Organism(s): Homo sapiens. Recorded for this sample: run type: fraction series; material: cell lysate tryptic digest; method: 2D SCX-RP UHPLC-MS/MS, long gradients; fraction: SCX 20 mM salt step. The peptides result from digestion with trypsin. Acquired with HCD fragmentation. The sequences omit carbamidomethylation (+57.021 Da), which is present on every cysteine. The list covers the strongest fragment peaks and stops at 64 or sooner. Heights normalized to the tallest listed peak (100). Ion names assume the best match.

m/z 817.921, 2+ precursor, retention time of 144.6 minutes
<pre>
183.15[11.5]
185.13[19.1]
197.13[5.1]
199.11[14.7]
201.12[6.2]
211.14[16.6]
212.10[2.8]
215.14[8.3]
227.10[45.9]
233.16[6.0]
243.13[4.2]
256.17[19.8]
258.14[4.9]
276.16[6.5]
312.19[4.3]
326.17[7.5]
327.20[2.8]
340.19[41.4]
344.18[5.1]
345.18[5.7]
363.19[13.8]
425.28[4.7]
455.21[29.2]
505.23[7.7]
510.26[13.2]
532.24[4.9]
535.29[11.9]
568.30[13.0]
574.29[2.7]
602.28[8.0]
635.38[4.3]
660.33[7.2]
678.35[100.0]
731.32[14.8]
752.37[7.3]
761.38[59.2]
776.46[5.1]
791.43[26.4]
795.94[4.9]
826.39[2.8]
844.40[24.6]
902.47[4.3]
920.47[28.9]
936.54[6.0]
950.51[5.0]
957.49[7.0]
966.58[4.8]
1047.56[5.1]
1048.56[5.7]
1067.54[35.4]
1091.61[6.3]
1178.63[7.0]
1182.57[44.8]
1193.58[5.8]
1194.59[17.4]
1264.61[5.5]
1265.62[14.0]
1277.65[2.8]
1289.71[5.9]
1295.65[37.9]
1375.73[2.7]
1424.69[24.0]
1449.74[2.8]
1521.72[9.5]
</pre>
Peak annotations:
ion	m/z
y2 +Q(+0.98)K	276.16
y3 +S	363.19
y4 +F	510.26
y6 +PA	678.35
y7 +I	791.43
y8 +E	920.47
y9 +F	1067.54
y10 +D	1182.57
y11 +L	1295.65
y12 +E	1424.69
y13 2+ +P	761.38
b2 +IP	211.14
b3 +E	340.19
b5 +LD	568.30
b7 +FE	844.40
b8 +I	957.49
y2-H2O	258.14
y3-H2O	345.18
y6-H2O	660.33
y8-H2O	902.47
y11-H2O	1277.65
y13-H2O 2+	752.37
b7-H2O	826.39
a2	183.15
a3	312.19
int(PE-CO)	199.11
int(EL-CO)	215.14
int(PE)	227.10
int(EL)	243.13
int(PELD)	455.21
int(ELDF)	505.23
int(PAFSQ(+0.98))	532.24
int(PELDF)	602.28
int(PELDFE)	731.32
What it could be:
1. IPELDFEIPAFSQ(+0.98)K | firm
Modifications: deamidation on Q13
Theoretical neutral mass: 1633.8239 Da
Explained intensity: 76%
Protein match: Zinc finger protein ZPR1 (ZPR1, O75312)
Precursor neutral mass: 1633.827 Da